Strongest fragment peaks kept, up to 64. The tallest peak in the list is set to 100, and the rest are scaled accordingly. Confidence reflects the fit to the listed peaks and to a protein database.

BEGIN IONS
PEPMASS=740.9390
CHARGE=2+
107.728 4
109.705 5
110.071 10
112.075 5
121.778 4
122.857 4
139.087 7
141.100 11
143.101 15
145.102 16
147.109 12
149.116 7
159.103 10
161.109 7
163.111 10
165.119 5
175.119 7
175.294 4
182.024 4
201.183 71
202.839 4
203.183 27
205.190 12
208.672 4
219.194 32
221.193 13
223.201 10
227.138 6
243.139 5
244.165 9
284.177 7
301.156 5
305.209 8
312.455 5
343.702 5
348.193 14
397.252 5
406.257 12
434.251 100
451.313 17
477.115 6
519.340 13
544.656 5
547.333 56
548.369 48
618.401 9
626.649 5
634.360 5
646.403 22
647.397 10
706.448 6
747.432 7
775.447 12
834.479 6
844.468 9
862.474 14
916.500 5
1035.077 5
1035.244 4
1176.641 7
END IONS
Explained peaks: tag ion 305.209; a1+ 406.257; b1+ 434.251; y1+ 451.313; a2+ 519.340; b2+ 547.333; y2+ 548.369; a3+ 618.401; b3+ 646.403; y4+ 706.448; b4+ 775.447; a5+ 834.479; b5-H2O+ 844.468; b5+ 862.474
Top candidate: [+304.2054]-ELVESAPK[+304.2054] [99%]
Modified residues: an iTRAQ 8-plex tag on the N-terminus and an iTRAQ 8-plex tag on K8 | Molecular formula: C52[13C]14H113N15[15N]2O20 | Share of listed intensity explained: 43% | Bond coverage: 7 of 7 | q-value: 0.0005 | From protein: Large ribosomal subunit protein bL12c (rpl12, A0T0C0) | Species: Phaeodactylum tricornutum | Measured neutral mass: 1479.863 Da | Residues whose order the peaks leave open: none

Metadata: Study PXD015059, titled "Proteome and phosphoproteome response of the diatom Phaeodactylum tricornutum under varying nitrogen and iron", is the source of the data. Sample species: Phaeodactylum tricornutum. Recorded for this sample: material: cells. Digested with trypsin. Measured on LTQ Orbitrap Velos.